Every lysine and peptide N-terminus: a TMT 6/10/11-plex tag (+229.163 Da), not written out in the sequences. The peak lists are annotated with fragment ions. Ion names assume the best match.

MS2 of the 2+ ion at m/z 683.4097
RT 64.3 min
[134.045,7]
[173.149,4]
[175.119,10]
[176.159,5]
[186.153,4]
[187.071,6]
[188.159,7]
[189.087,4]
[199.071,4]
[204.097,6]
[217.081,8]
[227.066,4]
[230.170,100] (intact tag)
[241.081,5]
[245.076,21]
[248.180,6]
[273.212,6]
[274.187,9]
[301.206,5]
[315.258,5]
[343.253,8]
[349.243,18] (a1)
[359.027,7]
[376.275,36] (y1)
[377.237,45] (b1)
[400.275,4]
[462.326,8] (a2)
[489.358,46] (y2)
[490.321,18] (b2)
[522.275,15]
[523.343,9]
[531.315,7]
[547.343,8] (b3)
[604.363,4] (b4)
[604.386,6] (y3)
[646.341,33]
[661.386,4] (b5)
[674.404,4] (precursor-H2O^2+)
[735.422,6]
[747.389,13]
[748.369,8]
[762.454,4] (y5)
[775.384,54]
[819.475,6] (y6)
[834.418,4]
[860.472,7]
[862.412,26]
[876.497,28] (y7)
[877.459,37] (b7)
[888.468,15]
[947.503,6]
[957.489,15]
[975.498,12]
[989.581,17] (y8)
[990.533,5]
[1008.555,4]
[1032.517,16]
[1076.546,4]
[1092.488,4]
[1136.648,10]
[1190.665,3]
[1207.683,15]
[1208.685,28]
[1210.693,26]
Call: FIGGGTDIK (0.99)
Modifications: only the fixed ones
Molecular formula: C57[13C]8H106N12[15N]2O17
Theoretical neutral mass: 1364.8069 Da
Precursor error: -1.5 ppm
Protein: Glutaredoxin-2, mitochondrial (Grx1, Q9VVT6)
Residues: 93-101
Precursor neutral mass: 1364.805 Da
Residues the ladder does not order: none

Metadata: Sampled organism(s): Drosophila melanogaster. Recorded for this sample: run type: fraction series; strain: w1118; material: thorax (skeletal muscle), male; mixed conditions: age 1 week and 8 weeks; fraction: 4. Digestion protease: trypsin. Spectra were acquired by HCD fragmentation; the instrument was Orbitrap Fusion.